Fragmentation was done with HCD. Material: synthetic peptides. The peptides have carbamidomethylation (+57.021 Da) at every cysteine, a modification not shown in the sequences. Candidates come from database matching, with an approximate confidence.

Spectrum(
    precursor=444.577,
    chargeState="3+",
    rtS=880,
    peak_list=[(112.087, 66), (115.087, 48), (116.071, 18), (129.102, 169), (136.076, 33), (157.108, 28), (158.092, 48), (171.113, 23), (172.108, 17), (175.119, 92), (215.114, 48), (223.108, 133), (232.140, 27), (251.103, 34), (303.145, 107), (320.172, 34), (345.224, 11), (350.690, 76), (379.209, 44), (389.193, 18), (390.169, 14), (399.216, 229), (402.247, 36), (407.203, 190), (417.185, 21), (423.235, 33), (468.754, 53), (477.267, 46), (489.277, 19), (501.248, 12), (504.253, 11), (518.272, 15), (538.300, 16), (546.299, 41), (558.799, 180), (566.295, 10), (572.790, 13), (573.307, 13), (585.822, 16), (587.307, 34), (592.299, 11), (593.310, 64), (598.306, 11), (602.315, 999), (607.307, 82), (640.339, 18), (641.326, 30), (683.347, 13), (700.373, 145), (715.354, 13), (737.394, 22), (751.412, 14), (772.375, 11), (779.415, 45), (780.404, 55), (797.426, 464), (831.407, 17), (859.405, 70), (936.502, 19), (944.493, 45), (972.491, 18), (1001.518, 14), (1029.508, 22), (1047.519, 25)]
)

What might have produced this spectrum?
KSYRPPGGSGIGR, very strong

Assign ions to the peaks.
112.087: imm R-17 | 136.076: imm Y | 157.108: y1-18 | 158.092: y1-17 | 171.113: int. GI | 175.119: y1 | 215.114: y2-17 | 223.108: int. SY-28 | 232.140: y2 | 251.103: int. SY | 320.172: int. YR | 345.224: y3 | 350.690: y8(2+) | 389.193: int. SYR-18 | 399.216: y9(2+) | 402.247: y4 | 407.203: int. SYR | 468.754: y10-17(2+) | 477.267: y10(2+) | 489.277: y5 | 504.253: int. SYRP | 518.272: b4-17 | 546.299: y6 | 558.799: y11(2+) | 593.310: y12-18(2+) | 602.315: y12(2+) | 683.347: y8-17 | 700.373: y8 | 779.415: y9-18 | 780.404: y9-17 | 797.426: y9 | 936.502: y10-17

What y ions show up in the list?
y1, y2, y3, y4, y5, y6, y8, y9, y10, y11 and y12.